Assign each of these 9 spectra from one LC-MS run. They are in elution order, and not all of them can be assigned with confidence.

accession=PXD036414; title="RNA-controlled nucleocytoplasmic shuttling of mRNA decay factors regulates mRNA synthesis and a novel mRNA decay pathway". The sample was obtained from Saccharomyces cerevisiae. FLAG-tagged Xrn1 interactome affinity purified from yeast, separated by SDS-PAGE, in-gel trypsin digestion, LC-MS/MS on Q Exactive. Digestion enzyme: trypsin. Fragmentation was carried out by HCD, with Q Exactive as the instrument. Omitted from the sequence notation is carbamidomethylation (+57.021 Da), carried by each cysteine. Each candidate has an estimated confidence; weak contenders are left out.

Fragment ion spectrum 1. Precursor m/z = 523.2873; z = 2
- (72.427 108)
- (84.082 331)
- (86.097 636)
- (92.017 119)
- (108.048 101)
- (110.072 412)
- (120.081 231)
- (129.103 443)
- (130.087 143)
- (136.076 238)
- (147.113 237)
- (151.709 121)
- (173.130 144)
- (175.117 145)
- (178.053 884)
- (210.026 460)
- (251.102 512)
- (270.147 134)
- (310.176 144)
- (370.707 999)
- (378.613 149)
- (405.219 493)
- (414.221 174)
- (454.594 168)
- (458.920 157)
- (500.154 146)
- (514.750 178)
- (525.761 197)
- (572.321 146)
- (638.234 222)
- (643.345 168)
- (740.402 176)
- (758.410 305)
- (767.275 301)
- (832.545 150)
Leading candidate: none found

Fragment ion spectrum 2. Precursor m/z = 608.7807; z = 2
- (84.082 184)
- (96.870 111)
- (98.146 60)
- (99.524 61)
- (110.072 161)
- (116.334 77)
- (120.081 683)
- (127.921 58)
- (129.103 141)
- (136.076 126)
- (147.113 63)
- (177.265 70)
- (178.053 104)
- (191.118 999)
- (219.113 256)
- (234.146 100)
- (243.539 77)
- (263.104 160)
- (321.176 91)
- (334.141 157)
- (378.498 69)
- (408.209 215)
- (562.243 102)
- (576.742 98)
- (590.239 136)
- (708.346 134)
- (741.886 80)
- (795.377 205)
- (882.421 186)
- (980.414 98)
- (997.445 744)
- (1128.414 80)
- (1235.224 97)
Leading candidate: AFDSSSNVSSSK with an M+1 precursor, probability 0.90
Mods: none
Assigned peaks: 84.082 -> K-NH3 immonium | 120.081 -> F immonium | 129.103 -> y1-H2O | 147.113 -> y1 | 191.118 -> a2 | 219.113 -> b2 | 234.146 -> y2 | 263.104 -> int. FD | 321.176 -> y3 | 334.141 -> b3 | 408.209 -> y4 | 708.346 -> y7 | 795.377 -> y8 | 882.421 -> y9 | 980.414 -> y10-NH3 | 997.445 -> y10

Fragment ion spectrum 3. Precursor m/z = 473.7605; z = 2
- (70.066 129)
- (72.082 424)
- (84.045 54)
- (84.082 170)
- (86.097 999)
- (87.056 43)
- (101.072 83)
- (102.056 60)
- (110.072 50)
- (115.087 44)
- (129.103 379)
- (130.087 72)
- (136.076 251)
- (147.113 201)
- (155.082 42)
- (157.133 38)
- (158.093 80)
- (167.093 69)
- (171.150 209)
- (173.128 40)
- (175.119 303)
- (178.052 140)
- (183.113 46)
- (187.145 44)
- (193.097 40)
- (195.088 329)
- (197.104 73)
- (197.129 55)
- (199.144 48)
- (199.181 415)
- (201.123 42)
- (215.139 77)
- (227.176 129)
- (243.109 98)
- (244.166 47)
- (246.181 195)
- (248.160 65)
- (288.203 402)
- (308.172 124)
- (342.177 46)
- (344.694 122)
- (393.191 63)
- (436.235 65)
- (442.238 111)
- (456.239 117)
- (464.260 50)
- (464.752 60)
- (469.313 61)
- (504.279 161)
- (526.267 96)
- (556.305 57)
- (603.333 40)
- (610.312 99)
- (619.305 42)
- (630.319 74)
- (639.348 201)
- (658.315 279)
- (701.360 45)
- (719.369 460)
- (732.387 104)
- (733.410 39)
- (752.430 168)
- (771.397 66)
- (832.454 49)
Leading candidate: GHIITSYR, probability 0.55; alternatively GRLDSELR with an M+1 precursor, probability 0.20
Assigned peaks under the best match: 86.097 -> L/I immonium | 110.072 -> H immonium | 136.076 -> Y immonium | 158.093 -> y1-NH3 | 167.093 -> a2 | 175.119 -> y1 | 195.088 -> b2 | 308.172 -> b3 | 464.752 -> parent-H2O(2+) | 526.267 -> y4 | 639.348 -> y5 | 752.430 -> y6

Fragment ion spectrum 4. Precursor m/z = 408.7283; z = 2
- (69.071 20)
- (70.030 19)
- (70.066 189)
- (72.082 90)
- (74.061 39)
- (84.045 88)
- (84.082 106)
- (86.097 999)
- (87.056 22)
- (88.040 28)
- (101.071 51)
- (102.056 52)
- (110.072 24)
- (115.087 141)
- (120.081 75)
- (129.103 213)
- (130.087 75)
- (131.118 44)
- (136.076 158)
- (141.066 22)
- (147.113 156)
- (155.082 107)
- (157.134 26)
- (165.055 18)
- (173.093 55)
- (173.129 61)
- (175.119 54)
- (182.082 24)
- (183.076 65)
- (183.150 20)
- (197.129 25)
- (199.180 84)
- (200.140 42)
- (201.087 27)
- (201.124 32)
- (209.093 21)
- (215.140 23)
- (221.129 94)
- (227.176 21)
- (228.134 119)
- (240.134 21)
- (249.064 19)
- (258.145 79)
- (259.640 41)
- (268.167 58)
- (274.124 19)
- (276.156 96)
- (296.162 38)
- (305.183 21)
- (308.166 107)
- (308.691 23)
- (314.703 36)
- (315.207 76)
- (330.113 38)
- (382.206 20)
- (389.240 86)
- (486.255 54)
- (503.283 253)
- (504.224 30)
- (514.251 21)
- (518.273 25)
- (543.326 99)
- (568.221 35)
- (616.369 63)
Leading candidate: EAINIEK, probability 0.90
Mods: none; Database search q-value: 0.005; Protein's organism: Saccharomyces cerevisiae
Assigned peaks: 84.045 -> E-H2O immonium | 84.082 -> K-NH3 immonium | 86.097 -> L/I immonium | 87.056 -> N immonium | 102.056 -> a1 | 129.103 -> y1-H2O | 130.087 -> y1-NH3 | 147.113 -> y1 | 173.093 -> a2 | 183.076 -> b2-H2O | 200.140 -> int. IN-CO | 201.087 -> b2 | 228.134 -> int. IN | 258.145 -> y2-H2O | 276.156 -> y2 | 296.162 -> b3-H2O | 308.691 -> y5(2+) | 389.240 -> y3 | 486.255 -> y4-NH3 | 503.283 -> y4 | 616.369 -> y5

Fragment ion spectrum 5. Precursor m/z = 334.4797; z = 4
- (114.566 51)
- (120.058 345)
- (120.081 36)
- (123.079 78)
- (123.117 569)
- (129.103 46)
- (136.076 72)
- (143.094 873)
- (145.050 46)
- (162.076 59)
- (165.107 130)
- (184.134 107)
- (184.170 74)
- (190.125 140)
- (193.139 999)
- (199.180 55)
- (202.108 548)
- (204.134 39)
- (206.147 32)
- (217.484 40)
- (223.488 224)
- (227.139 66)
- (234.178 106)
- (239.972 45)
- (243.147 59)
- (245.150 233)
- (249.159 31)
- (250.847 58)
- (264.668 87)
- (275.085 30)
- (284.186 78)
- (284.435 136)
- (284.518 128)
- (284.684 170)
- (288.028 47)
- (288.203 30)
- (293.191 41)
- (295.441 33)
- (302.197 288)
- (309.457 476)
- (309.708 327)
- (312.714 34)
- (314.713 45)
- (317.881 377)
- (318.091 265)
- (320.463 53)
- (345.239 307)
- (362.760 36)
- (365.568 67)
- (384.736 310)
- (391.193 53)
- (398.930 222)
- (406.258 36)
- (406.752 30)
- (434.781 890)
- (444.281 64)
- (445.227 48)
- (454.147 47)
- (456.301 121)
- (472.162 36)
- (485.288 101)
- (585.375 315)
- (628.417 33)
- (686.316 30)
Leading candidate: no confident match

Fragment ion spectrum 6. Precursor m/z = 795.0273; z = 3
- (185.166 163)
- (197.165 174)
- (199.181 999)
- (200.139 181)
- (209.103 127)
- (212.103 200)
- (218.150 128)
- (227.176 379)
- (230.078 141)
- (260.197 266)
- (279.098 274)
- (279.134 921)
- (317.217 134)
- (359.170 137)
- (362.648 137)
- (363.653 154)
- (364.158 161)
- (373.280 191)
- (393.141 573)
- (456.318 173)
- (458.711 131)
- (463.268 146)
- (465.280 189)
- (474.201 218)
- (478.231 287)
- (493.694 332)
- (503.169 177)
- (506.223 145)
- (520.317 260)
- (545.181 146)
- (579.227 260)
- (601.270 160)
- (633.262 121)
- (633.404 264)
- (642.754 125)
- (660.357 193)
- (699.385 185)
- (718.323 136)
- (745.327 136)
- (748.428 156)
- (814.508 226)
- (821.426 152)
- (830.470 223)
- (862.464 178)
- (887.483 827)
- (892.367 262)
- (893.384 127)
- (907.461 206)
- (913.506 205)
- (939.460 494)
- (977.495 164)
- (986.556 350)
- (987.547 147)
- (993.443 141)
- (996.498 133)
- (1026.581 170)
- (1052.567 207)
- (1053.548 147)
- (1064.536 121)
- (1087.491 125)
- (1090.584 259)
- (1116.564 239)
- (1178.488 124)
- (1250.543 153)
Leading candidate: none found

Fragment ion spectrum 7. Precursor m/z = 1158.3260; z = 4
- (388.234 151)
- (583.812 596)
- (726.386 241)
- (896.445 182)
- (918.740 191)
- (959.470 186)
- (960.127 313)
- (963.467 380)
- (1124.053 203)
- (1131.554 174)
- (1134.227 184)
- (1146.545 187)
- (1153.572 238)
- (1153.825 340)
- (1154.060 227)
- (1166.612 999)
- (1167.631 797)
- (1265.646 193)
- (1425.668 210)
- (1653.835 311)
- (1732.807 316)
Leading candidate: no peptide assigned

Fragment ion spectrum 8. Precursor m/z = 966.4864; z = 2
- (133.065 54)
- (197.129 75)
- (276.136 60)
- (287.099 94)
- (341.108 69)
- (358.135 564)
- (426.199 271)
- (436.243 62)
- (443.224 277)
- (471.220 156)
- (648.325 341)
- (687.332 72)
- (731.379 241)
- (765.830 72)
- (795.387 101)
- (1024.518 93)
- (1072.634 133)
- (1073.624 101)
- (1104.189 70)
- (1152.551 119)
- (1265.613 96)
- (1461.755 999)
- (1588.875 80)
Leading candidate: none found

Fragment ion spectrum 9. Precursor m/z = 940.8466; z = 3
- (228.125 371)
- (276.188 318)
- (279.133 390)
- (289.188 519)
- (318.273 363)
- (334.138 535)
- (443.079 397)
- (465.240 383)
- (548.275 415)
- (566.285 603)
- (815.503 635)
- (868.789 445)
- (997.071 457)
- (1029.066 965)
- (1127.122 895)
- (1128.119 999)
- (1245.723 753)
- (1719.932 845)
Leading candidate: no reliable match